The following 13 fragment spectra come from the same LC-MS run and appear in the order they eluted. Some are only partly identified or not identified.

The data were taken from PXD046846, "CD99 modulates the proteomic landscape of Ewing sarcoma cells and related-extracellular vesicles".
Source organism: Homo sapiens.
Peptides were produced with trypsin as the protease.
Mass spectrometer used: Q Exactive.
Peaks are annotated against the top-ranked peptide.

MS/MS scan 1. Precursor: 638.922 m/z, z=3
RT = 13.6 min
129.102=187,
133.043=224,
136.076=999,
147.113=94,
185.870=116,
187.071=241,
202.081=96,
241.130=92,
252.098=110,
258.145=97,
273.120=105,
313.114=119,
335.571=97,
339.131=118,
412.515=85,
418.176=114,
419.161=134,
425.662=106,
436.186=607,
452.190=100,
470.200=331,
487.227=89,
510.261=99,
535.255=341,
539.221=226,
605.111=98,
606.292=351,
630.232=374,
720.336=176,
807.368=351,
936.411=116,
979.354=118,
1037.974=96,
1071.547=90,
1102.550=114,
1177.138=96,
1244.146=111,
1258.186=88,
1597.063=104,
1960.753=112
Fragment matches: 147.113 is y1 +K, 436.186 is y3 +C(cam)E, 535.255 is y4 +V, 606.292 is y5 +A, 720.336 is y6 +N, 807.368 is y7 +S, 936.411 is y8 +E, 470.200 is b4, 630.232 is b5 +C(cam), 979.354 is b8 +YGE, 129.102 is y1-H2O, 258.145 is y2-H2O, 418.176 is y3-H2O, 419.161 is y3-NH3, 252.098 is b2-NH3, 339.131 is b3-NH3, 452.190 is b4-H2O, 241.130 is a2, 187.071 is int GE, 202.081 is int SN, 273.120 is int SNA, 133.043 is immonium C(cam), 136.076 is immonium Y
Rank 1: (cam)-NPSNC(cam)YGEESNAVC(cam)EK (moderate, 75%)

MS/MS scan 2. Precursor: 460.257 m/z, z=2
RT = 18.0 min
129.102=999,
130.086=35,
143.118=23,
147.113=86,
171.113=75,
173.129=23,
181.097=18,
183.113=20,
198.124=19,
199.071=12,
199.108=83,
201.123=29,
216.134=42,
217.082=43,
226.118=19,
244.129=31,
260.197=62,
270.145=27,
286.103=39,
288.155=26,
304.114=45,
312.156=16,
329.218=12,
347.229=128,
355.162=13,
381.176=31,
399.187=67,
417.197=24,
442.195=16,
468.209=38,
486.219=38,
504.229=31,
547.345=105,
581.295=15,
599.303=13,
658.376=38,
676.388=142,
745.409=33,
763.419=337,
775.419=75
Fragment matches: 147.113 is y1 +K, 260.197 is y2 +L, 347.229 is y3 +S, 547.345 is y5 +SL, 676.388 is y6 +E, 763.419 is y7 +S, 244.129 is b2 +(cam)-VS, 130.086 is y1-NH3, 329.218 is y3-H2O, 658.376 is y6-H2O, 745.409 is y7-H2O, 226.118 is b2-H2O, 355.162 is b3-H2O, 442.195 is b4-H2O, 129.102 is a1, 216.134 is a2, 173.129 is int SL-CO, 183.113 is int SL-H2O, 199.071 is int SE-H2O, 201.123 is int SL, 217.082 is int SE, 270.145 is int SLS-H2O, 286.103 is int SES-H2O, 288.155 is int SLS, 304.114 is int SES, 417.197 is int SESL
Rank 1: (cam)-VSESLSLK (strong, 85%)

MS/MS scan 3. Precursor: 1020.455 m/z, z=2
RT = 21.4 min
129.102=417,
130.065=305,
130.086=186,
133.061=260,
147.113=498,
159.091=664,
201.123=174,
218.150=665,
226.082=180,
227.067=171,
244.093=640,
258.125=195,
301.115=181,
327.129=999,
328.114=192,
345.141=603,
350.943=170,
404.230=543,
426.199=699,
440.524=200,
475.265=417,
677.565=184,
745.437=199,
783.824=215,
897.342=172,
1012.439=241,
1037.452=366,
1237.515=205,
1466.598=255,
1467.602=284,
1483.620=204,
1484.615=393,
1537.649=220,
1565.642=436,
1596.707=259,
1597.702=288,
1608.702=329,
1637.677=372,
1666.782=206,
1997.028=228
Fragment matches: 147.113 is y1 +K, 218.150 is y2 +A, 404.230 is y3 +W, 475.265 is y4 +A, 1483.620 is y13, 1596.707 is y14 +I, 244.093 is b2 +DQ, 345.141 is b3 +T, 1037.452 is b9, 1565.642 is b14, 129.102 is y1-H2O, 130.086 is y1-NH3, 201.123 is y2-NH3, 1466.598 is y13-NH3, 226.082 is b2-H2O, 227.067 is b2-NH3, 327.129 is b3-H2O, 328.114 is b3-NH3, 426.199 is b4-H2O, 1537.649 is a14, 258.125 is int AW, 159.091 is immonium W, 1467.602 is y13-NH3+i, 1597.702 is y14+i
Rank 1: DQTVIQNTDGNNNEAWAK with a sodium ion in place of a proton (+21.982 Da) (unlocalised) (strong, 90%)

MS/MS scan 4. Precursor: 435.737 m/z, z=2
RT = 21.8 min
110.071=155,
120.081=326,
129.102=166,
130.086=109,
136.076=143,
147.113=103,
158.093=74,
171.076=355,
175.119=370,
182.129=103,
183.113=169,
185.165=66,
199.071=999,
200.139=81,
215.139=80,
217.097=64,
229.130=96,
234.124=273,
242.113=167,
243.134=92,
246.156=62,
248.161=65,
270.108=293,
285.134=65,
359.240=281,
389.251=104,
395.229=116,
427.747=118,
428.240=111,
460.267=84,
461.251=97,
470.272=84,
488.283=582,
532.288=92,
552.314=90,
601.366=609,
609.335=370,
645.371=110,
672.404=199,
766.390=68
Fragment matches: 175.119 is y1 +R, 246.156 is y2 +A, 359.240 is y3 +L, 488.283 is y4 +E, 601.366 is y5 +L, 672.404 is y6 +A, 199.071 is b2 +(+26)-DG, 270.108 is b3 +A, 158.093 is y1-NH3, 229.130 is y2-NH3, 470.272 is y4-H2O, 171.076 is a2, 242.113 is a3, 215.139 is int LE-CO, 243.134 is int LE
Rank 1: (+26)-DGALELAR (strong, 85%)

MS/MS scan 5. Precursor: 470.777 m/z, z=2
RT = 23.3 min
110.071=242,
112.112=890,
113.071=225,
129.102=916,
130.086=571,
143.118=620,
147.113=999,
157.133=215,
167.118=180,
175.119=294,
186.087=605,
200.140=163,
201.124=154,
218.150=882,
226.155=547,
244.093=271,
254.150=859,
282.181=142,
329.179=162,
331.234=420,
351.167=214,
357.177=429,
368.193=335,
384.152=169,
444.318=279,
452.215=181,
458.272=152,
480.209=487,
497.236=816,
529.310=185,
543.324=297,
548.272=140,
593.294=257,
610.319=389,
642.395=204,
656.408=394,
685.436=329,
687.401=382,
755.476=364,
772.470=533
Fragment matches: 147.113 is y1 +K, 218.150 is y2 +A, 331.234 is y3 +L, 444.318 is y4 +L, 687.401 is y6 +NE, 254.150 is b2 +(+26)-LN, 368.193 is b3 +N, 497.236 is b4 +E, 610.319 is b5 +L, 129.102 is y1-H2O, 130.086 is y1-NH3, 200.140 is y2-H2O, 201.124 is y2-NH3, 351.167 is b3-NH3, 480.209 is b4-NH3, 593.294 is b5-NH3, 112.112 is a1, 226.155 is a2, 244.093 is int NE, 357.177 is int NEL
Rank 1: (+26)-LNNELLAK (strong, 90%)

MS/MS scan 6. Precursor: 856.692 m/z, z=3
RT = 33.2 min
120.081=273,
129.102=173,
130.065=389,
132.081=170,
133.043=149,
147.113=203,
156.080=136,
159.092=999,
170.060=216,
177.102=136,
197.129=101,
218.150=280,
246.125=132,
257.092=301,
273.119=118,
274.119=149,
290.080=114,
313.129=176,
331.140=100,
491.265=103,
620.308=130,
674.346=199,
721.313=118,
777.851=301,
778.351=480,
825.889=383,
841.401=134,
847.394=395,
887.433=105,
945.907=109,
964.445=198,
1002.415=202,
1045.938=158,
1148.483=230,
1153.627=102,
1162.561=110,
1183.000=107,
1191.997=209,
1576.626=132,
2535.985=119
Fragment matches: 147.113 is y1 +K, 218.150 is y2 +A, 491.265 is y4 +C(cam)I, 620.308 is y5 +E, 964.445 is y8 +NTE, 1576.626 is y13, 1002.415 is y18(2+), 1045.938 is y19(2+) +S, 274.119 is b2 +WS, 331.140 is b3 +G, 129.102 is y1-H2O, 313.129 is b3-H2O, 246.125 is a2, 273.119 is int SGGA, 290.080 is int EC(cam), 120.081 is immonium F, 133.043 is immonium C(cam), 159.092 is immonium W
Rank 1: WSGFSGGAIEC(cam)ETAENTEEC(cam)IAK plus a sodium ion in place of a proton (+21.982 Da), site not determined (weak, 40%)

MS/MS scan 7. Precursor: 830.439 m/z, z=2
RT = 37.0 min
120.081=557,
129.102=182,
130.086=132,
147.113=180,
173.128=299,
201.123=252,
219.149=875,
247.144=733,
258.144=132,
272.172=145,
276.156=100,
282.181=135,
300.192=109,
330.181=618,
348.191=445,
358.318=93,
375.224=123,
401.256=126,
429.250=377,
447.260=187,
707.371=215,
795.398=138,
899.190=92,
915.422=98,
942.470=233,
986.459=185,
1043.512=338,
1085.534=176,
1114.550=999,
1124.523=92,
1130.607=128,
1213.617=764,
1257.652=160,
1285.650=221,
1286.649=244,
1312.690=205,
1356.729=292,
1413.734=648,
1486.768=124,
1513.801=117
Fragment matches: no ion series assigned
Rank 1: no confident match

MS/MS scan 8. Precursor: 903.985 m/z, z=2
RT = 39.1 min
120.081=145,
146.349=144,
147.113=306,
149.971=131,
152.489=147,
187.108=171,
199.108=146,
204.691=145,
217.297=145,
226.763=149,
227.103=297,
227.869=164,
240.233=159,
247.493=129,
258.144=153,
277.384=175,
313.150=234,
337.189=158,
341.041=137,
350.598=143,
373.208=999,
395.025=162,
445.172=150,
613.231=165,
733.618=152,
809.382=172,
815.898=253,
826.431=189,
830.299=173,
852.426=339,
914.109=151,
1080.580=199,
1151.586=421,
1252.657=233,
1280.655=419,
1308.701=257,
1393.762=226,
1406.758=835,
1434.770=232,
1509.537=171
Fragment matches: no ion series assigned
Rank 1: no peptide assigned

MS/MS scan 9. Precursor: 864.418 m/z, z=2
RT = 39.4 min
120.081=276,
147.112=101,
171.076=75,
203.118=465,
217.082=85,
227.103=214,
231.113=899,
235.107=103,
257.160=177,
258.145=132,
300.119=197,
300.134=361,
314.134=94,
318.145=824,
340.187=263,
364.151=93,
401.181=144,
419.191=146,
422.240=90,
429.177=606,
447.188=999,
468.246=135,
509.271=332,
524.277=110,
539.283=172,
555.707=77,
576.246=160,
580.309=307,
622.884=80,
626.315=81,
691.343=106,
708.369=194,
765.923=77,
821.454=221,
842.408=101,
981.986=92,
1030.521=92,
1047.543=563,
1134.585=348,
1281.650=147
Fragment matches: 147.112 is y1 +K, 422.240 is y3 +FQ, 509.271 is y4 +S, 580.309 is y5 +A, 708.369 is y6 +Q, 821.454 is y7 +L, 1047.543 is y9 +PE, 524.277 is y9(2+), 1134.585 is y10 +S, 1281.650 is y11 +F, 231.113 is b2 +(+26)-FG, 318.145 is b3 +S, 447.188 is b4 +E, 257.160 is y2-H2O, 258.145 is y2-NH3, 691.343 is y6-NH3, 1030.521 is y9-NH3, 300.134 is b3-H2O, 429.177 is b4-H2O, 576.246 is b5-H2O, 203.118 is a2, 419.191 is a4, 217.082 is int SE, 227.103 is int PE, 235.107 is int FS, 314.134 is int SPE, 340.187 is int PEL, 364.151 is int SEF, 468.246 is int PELQ, 539.283 is int PELQA, 626.315 is int PELQAS, 120.081 is immonium F
Rank 1: (+26)-FGSEFSPELQASFQK (strong, 90%)

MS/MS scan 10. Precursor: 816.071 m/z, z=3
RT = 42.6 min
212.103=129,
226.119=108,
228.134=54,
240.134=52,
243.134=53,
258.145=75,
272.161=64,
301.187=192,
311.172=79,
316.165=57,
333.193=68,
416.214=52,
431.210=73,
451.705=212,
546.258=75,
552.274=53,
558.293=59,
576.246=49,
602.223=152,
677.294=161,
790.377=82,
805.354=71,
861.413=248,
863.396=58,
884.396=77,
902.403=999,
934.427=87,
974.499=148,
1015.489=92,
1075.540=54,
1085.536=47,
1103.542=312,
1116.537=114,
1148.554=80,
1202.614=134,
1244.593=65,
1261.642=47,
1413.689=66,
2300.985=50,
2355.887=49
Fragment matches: 301.187 is y3 +GPK, 416.214 is y4 +D, 576.246 is y5 +C(cam), 677.294 is y6 +T, 805.354 is y7 +Q, 902.403 is y8 +P, 451.705 is y8(2+), 1015.489 is y9 +L, 1116.537 is y10 +T, 1244.593 is y11 +Q, 546.258 is b4, 790.377 is b6 +PF, 861.413 is b7 +A, 431.210 is b7(2+), 974.499 is b8 +L, 1103.542 is b9 +E, 552.274 is b9(2+), 1202.614 is b10 +V, 884.396 is y8-H2O, 1085.536 is b9-H2O, 1075.540 is a9, 226.119 is int PQ, 228.134 is int VQ, 243.134 is int LE, 316.165 is int PFA, 558.293 is int PFALE, 602.223 is int PQTC(cam)D
Rank 1: (+26)-KDEFPFALEVQTLPQTC(cam)DGPK (weak, 55%)

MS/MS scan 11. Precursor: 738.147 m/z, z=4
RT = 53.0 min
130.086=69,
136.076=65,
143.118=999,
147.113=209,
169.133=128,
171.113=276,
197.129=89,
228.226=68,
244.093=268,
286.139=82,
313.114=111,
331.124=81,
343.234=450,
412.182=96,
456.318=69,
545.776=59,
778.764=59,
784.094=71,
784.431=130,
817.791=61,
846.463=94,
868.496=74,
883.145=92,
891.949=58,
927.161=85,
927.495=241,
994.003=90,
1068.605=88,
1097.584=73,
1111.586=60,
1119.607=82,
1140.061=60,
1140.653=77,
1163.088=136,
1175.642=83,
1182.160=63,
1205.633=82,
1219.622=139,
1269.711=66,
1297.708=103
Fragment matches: no ion series assigned
Rank 1: unidentified

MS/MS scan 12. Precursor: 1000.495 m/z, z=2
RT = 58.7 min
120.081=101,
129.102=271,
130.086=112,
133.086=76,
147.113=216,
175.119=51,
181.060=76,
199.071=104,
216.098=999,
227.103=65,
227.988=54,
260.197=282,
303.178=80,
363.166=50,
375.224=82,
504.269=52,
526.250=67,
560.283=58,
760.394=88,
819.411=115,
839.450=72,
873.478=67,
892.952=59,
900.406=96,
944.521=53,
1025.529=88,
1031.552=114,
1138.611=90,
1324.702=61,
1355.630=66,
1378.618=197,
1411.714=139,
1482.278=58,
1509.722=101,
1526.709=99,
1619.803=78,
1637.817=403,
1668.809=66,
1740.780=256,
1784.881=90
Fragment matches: 147.113 is y1 +K, 260.197 is y2 +L, 375.224 is y3 +D, 526.250 is y4 +E(na), 839.450 is y7 +TVI, 1025.529 is y8 +W, 1138.611 is y9 +L, 1324.702 is y10 +W, 1411.714 is y11 +S, 1637.817 is y13 +PE, 819.411 is y13(2+), 1784.881 is y14 +F, 892.952 is y14(2+), 216.098 is b2 +SQ, 363.166 is b3 +F, 1740.780 is b14, 129.102 is y1-H2O, 130.086 is y1-NH3, 1619.803 is y13-H2O, 199.071 is b2-NH3, 227.103 is int PE, 120.081 is immonium F
Rank 1: SQFPESWLWTVIEDLK + a sodium ion in place of a proton (+21.982 Da) (site open) (strong, 90%)

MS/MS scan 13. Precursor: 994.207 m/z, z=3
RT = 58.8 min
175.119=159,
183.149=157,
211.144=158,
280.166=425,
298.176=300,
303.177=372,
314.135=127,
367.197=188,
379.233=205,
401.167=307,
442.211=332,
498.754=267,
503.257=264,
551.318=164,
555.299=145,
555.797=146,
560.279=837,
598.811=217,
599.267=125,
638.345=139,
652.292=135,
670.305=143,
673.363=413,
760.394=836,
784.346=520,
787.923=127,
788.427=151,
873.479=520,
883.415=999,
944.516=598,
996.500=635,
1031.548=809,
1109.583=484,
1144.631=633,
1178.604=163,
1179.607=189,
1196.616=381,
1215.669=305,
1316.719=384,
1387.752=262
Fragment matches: 175.119 is y1 +R, 303.177 is y2 +Q, 1109.583 is y10, 555.299 is y10(2+), 1196.616 is y11 +S, 598.811 is y11(2+), 1178.604 is y11-H2O, 555.797 is y10(2+)+i, 1179.607 is y11-H2O+i
Rank 1: KWQLLTGSLASTSPSLLSGQGPWAPLQR picked at isotope +1 (weak, 60%)